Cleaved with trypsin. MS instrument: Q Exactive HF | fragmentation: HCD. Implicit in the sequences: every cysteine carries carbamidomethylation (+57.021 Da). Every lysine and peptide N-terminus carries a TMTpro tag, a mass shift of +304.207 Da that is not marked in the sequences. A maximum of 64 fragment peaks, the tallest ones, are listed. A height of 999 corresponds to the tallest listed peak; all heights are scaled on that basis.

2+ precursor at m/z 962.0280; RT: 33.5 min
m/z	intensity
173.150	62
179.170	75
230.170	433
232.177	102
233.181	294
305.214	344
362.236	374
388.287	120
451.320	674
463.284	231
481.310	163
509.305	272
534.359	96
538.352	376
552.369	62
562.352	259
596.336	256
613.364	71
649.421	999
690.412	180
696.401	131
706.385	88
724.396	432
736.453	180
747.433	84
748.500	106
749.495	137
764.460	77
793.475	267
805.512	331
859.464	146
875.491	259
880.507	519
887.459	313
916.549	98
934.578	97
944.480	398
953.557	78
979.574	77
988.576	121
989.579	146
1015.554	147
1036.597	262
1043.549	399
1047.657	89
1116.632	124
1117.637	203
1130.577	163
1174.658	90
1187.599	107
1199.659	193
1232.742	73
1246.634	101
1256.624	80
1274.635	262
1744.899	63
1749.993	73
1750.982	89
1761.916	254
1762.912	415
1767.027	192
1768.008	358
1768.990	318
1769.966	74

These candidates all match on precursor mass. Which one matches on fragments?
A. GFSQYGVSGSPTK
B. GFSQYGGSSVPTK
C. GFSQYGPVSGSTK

Select A (GFSQYGVSGSPTK). Matched b and y ions per candidate: 19 for A, 14 for B and 11 for C.

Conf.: firm
Marked peaks: 305.214 (tag ion), 362.236 (b1), 451.320 (y1), 481.310 (a2), 509.305 (b2), 534.359 (y2-18), 552.369 (y2), 596.336 (b3), 649.421 (y3), 696.401 (a4), 706.385 (b4-18), 724.396 (b4), 736.453 (y4), 793.475 (y5), 859.464 (a5), 880.507 (y6), 887.459 (b5), 944.480 (b6), 979.574 (y7), 1015.554 (a7), 1036.597 (y8), 1043.549 (b7), 1130.577 (b8), 1187.599 (b9), 1199.659 (y9), 1246.634 (a10), 1256.624 (b10-18), 1274.635 (b10)